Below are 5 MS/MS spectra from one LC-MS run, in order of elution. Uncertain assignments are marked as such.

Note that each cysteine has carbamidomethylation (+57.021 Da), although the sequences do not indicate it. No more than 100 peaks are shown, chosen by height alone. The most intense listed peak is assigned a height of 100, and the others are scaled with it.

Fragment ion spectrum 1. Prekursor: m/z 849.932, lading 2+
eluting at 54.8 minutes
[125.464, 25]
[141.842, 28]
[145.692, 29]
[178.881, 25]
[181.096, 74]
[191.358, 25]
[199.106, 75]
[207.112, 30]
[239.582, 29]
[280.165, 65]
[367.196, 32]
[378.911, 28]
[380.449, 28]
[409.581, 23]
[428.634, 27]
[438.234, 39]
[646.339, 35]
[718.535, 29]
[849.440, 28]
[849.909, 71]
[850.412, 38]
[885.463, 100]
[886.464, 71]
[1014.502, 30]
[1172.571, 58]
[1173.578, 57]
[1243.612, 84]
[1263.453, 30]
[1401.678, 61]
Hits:
1. PTVSAASAEPAALEGAEK (highly likely, 90%)
Observed mass: 1697.849 Da | Order not shown by the fragments: P1-T2, S4-A5, S7-A8, P10-A12, L13-K18
Annotation: [(646.339, "y6"), (885.463, "y9"), (1014.502, "y10"), (1172.571, "y12"), (1243.612, "y13"), (1401.678, "y15"), (199.106, "b2"), (181.096, "b2-H2O"), (280.165, "b3-H2O"), (367.196, "b4-H2O"), (438.234, "b5-H2O"), (886.464, "y9 iso1"), (1173.578, "y12 iso1")]

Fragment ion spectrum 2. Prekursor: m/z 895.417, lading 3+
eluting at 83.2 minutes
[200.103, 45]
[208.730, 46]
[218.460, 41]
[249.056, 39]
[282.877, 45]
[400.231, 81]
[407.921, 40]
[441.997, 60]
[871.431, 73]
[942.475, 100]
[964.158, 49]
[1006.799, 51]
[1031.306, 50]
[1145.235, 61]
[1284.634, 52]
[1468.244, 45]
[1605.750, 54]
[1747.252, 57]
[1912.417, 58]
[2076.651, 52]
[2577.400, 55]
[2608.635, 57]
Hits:
1. SDNVSLPDDDASLAAGDVANQTQPQR (about even, 60%)
2. other (about even, 40%)
Observed mass: 2683.229 Da
Annotation: [(400.231, "y3"), (871.431, "y7"), (942.475, "y8"), (1284.634, "y12"), (200.103, "internal AAG")]

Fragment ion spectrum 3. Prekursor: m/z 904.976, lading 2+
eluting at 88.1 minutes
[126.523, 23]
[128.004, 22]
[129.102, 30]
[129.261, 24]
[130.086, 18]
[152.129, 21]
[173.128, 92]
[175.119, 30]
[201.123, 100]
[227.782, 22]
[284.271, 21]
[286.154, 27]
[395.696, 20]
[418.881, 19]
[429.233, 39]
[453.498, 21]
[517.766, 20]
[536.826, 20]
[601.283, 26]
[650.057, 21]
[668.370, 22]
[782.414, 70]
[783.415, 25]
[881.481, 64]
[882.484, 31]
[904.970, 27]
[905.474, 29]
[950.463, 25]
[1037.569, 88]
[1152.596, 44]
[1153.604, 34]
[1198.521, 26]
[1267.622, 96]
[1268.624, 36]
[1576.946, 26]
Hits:
1. SILDLDDGVVSQTYKR (almost certain, 99%)
Taxon: Sparus aurata | Observed mass: 1807.937 Da | Order not shown by the fragments: S1-I2, L3-D4, G8-V9, S11-K15
Annotation: [(175.119, "y1"), (782.414, "y6"), (881.481, "y7"), (1037.569, "y9"), (1152.596, "y10"), (1267.622, "y11"), (201.123, "b2"), (429.233, "b4"), (173.128, "a2"), (904.970, "parent 2+"), (783.415, "y6 iso1"), (882.484, "y7 iso1"), (905.474, "parent 2+ iso1"), (1153.604, "y10 iso1"), (1268.624, "y11 iso1")]

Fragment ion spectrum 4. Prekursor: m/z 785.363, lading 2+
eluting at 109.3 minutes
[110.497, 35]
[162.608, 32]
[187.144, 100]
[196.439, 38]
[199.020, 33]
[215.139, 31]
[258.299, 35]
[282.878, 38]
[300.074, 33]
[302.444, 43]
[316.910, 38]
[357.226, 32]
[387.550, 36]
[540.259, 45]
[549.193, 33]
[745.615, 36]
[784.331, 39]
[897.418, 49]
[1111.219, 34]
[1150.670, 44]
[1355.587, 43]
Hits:
1. TLSQQDLEDMFSR (highly likely, 90%)
Taxon: Sparus aurata | Observed mass: 1568.711 Da | Order not shown by the fragments: T1-L2, S3-D6, L7-D9, M10-R13
Annotation: [(540.259, "y4"), (897.418, "y7"), (1355.587, "y11"), (215.139, "b2"), (187.144, "a2")]

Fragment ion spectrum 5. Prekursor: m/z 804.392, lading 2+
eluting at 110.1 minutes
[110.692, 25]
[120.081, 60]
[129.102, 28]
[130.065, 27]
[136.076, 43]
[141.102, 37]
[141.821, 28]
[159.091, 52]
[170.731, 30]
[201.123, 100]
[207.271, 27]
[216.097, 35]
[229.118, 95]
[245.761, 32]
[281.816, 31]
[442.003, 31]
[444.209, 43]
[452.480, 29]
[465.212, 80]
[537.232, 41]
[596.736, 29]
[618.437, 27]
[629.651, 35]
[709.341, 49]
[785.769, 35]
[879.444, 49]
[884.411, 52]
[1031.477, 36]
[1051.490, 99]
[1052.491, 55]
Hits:
1. DLSQIGDAVMISCAK (highly likely, 90%)
Taxon: Sparus aurata | Observed mass: 1606.769 Da | Order not shown by the fragments: D1-L2, S3-Q4, G6-D7, A8-V9, M10-I11, S12-K15
Annotation: [(465.212, "y4"), (709.341, "y6"), (879.444, "y8"), (1051.490, "y10"), (229.118, "b2"), (444.209, "b4"), (129.102, "y1-H2O"), (201.123, "a2"), (216.097, "internal SQ"), (1052.491, "y10 iso1")]

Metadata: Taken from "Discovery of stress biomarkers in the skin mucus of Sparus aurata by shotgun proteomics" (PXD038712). The sample material stems from Sparus aurata. Conditions of this sample: material: skin mucus; treatment: hypoxia. The protease used was trypsin. What were the spectra measured on? Q Exactive.